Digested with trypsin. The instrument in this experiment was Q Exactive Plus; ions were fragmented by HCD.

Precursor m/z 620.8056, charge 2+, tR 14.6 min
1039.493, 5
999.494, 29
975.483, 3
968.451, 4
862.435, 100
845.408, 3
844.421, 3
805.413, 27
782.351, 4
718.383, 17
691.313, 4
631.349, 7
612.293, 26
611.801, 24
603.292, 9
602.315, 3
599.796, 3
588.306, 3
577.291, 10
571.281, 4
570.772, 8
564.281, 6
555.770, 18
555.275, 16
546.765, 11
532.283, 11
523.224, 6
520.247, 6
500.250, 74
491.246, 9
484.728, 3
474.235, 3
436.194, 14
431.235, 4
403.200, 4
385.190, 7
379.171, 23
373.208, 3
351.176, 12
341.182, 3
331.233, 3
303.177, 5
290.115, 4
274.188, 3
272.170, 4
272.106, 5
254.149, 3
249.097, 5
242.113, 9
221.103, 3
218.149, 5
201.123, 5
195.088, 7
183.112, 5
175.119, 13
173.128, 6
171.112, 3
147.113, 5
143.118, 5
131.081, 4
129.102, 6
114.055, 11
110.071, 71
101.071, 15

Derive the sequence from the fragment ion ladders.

In neutral form, the 2+ precursor at m/z 620.8056 has a mass of 1239.597 Da.

y ions in order from the C-terminus, measured from water plus a proton (19.018):
y1 175.119: +156.101 = R
y2 303.177: +128.058 = Q
y3 431.235: +128.058 = Q
y4 532.283: +101.048 = T
y5 631.349: +99.066 = V
y6 718.383: +87.034 = S
y7 805.413: +87.030 = S
y8 862.435: +57.022 = G
y9 999.494: +137.059 = H
Step from the last y ion to MH+: 241.11 = a gap of unknown composition

b ions: N-terminus first, starting mass one proton (1.007):
b1 114.055: +113.048 = A with the terminal +42.01
b2 242.113: +128.058 = Q
b3 379.171: +137.058 = H
b4 436.194: +57.023 = G
b5 523.224: +87.030 = S

This spectrum was matched to [Acetyl]-AQHGSSVTQQR, which has a computed mass of 1239.596 Da.

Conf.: 0.99
Explained peaks: 101.071 Q immonium; 110.071 H immonium; 114.055 b1; 173.128 int VT-CO; 175.119 y1; 183.112 int VT-H2O; 195.088 int HG; 201.123 int VT; 242.113 b2; 303.177 y2; 351.176 a3; 379.171 b3; 431.235 y3; 436.194 b4; 491.246 y9-H2O^2; 500.250 y9^2; 523.224 b5; 532.283 y4; 555.275 y10-H2O^2; 555.770 y10-NH3^2; 564.281 y10^2; 611.801 p-H2O^2; 612.293 p-NH3^2; 631.349 y5; 691.313 b7-H2O; 718.383 y6; 805.413 y7; 844.421 y8-H2O; 845.408 y8-NH3; 862.435 y8; 999.494 y9